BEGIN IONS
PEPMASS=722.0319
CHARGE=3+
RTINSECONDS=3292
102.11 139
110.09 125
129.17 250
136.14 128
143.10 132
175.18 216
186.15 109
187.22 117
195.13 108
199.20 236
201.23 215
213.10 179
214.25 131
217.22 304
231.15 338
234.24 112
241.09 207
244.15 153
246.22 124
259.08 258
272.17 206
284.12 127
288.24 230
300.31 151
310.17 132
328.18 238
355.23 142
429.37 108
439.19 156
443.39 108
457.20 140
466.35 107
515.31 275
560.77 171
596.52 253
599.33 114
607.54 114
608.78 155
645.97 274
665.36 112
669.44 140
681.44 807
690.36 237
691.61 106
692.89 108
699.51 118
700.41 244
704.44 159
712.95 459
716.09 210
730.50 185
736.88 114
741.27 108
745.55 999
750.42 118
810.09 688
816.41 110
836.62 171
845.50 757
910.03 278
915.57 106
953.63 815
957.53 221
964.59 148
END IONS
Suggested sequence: EESEAEQAVARPHMTIIPR
Chance of being right: 0.99
Lower-ranked matches: none
Modifications: none
Calculated mass: 2163.0743 Da
Error: -0.2 ppm
Backbone bonds with an ion: 14 of 18
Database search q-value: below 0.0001
Matched peaks: {"102.11": "a1", "110.09": "Imm-H", "175.18": "y1", "231.15": "a2", "241.09": "b2-H2O", "259.08": "b2", "272.17": "y2", "300.31": "y5^2", "328.18": "b3-H2O", "457.20": "b4-H2O", "560.77": "y9^2", "596.52": "y10^2", "599.33": "y5", "645.97": "y11^2", "681.44": "y12^2", "716.09": "precursor-H2O^3", "730.50": "y6", "745.55": "y13^2", "810.09": "y14^2", "845.50": "y15^2", "910.03": "y16^2", "953.63": "y17^2", "964.59": "y8"}

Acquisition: The enzyme used for digestion was trypsin. MS used: Orbitrap Fusion Lumos. MS2 resolution: low (0.5 m/z tolerance).